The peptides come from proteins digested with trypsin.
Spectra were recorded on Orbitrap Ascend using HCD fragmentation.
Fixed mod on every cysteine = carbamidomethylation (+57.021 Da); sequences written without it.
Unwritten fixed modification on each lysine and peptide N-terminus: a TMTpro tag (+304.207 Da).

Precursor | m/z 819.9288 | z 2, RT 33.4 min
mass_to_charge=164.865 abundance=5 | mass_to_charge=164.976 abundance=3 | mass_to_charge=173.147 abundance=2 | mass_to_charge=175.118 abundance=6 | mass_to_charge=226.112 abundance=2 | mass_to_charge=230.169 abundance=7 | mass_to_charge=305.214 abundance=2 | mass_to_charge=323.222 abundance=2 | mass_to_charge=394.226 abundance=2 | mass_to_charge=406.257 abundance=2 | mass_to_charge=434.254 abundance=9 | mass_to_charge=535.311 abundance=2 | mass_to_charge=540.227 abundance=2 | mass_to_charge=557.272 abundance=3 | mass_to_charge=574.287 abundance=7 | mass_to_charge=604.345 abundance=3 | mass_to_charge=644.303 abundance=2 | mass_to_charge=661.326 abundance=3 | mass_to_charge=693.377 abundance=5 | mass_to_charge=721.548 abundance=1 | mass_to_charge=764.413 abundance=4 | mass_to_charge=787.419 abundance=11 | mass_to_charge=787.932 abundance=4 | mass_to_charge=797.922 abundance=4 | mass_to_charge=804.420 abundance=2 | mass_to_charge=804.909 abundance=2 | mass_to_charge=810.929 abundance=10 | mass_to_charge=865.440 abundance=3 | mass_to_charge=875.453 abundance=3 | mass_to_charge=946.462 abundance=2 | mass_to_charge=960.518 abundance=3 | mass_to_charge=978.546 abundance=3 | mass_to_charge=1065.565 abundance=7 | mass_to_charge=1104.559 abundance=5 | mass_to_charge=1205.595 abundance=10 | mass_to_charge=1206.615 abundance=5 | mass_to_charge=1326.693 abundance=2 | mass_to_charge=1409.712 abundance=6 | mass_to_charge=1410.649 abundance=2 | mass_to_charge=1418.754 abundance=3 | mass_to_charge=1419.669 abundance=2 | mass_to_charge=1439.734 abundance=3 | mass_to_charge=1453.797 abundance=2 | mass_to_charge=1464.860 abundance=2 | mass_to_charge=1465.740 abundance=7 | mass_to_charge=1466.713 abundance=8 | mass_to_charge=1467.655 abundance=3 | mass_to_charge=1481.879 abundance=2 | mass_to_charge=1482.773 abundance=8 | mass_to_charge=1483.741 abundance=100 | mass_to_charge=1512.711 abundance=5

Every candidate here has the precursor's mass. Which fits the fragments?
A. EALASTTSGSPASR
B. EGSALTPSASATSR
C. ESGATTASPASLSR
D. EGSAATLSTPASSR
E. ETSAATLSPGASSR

Option E. How many b and y ions match? 7 for A, 4 for B, 3 for C, 3 for D and 12 for E.

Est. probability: 0.99
Ions assigned: [(1205.60, "y13"), (810.93, "precursor-H2O++"), (434.25, "b1"), (1065.57, "b8"), (574.29, "y6"), (175.12, "y1"), (1104.56, "y12"), (693.38, "b4"), (764.41, "b5"), (875.45, "y9"), (661.33, "y7"), (978.55, "b7"), (960.52, "b7-H2O"), (557.27, "y6-NH3"), (305.21, "whole tag"), (644.30, "y7-NH3"), (535.31, "b2"), (406.26, "a1")]